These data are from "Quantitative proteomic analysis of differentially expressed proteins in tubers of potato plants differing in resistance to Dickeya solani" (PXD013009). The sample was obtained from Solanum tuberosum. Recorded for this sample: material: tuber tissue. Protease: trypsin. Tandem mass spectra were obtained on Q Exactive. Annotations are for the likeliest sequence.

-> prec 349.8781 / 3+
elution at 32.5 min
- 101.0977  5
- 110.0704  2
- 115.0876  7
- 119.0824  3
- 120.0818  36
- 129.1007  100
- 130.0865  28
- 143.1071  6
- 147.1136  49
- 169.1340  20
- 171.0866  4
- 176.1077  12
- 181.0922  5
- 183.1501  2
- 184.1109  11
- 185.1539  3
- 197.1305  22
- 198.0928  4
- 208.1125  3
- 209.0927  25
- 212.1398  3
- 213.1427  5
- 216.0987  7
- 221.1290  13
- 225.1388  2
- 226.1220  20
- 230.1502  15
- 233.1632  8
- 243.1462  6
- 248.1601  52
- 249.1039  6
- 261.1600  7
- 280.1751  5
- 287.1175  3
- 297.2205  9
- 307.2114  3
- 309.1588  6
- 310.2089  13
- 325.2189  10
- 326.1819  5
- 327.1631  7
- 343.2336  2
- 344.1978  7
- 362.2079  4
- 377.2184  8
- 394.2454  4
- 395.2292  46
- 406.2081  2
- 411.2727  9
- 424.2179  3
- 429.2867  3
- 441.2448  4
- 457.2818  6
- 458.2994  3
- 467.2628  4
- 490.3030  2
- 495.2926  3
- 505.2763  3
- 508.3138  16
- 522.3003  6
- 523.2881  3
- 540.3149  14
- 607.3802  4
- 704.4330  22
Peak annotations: immonium F = 120.0818, y(1)-H2O = 129.1007, y(1)-NH3 = 130.0865, y(1) = 147.1136, int(PV-CO) = 169.1340, int(PV) = 197.1305, b(2) = 216.0987, b(4)++ = 221.1290, y(2)-H2O = 230.1502, int(IF-CO) = 233.1632, int(NK) = 243.1462, y(2) = 248.1601, int(IF) = 261.1600, b(3)-H2O = 326.1819, b(3)-NH3 = 327.1631, b(3) = 344.1978, int(IFT) = 362.2079, y(3)-H2O = 377.2184, y(3) = 395.2292, b(4)-NH3 = 424.2179, b(4) = 441.2448, int(PVIF) = 457.2818, y(4)-H2O = 490.3030, y(4) = 508.3138, b(5)-H2O = 522.3003, b(5)-NH3 = 523.2881, b(5) = 540.3149, y(5) = 607.3802, y(6) = 704.4330
Plausible peptides:
  TNKPVIFTK (0.99)
Formula: C49H82N12O13; Precursor error: +0.0 ppm; Precursor neutral mass: 1046.612 Da; Residues the ladder does not order: T1-N2